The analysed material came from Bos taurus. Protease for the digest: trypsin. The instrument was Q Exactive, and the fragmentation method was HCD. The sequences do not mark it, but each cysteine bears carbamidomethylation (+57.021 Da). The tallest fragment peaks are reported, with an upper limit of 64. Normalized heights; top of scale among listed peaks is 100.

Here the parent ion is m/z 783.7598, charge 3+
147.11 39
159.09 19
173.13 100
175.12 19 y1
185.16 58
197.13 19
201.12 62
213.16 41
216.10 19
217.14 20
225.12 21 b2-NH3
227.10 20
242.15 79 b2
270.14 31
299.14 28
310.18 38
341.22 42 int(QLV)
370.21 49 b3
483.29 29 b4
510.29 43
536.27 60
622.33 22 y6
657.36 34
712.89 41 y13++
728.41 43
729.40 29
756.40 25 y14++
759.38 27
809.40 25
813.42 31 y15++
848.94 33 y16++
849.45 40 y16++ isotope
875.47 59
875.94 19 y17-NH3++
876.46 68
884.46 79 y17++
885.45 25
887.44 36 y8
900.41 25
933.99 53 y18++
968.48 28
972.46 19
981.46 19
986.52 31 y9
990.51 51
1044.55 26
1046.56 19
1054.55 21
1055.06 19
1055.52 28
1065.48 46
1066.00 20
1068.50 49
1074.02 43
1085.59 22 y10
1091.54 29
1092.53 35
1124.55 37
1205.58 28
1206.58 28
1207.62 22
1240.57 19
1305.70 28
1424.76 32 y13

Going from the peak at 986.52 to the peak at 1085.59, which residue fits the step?
Gap of 99.07 observed, consistent with residue mass 99.07 for valine (V).

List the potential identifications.
LQQLVAANSPELVVQHSAAAFR (confidence 99%)
Looks chimeric with: VTSVDGHSLASSNTDFAFSLYK, charge 3, m/z 782.71; its peaks: y1 at 147.11, b2 at 201.12, y2 at 310.18, y4 at 510.29, y5 at 657.36, y7 at 875.47, y9 at 1091.54, y10 at 1205.58